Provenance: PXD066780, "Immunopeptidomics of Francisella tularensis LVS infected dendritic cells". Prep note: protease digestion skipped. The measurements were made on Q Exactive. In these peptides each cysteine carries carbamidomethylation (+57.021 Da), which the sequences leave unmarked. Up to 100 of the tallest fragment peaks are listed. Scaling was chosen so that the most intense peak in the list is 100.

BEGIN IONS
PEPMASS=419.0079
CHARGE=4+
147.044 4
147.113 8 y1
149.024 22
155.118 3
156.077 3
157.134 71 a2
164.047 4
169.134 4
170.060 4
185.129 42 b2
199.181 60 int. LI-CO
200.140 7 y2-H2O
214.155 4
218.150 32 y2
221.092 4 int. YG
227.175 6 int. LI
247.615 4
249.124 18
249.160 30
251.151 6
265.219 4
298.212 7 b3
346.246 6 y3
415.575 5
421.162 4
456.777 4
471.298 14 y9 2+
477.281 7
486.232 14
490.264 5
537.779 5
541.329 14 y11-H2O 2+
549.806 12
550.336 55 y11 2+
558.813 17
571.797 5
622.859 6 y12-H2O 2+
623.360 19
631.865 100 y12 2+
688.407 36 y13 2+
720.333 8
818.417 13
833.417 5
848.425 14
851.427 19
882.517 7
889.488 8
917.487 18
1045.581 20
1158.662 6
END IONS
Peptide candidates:
1. LALIYGTPRAATVKAK - very high, 99%
PTMs: none
Theoretical neutral mass: 1672.0036 Da
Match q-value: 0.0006
Neutral mass: 1672.002 Da
Residues whose order the peaks leave open: L1-A2, G6-T7, P8-V13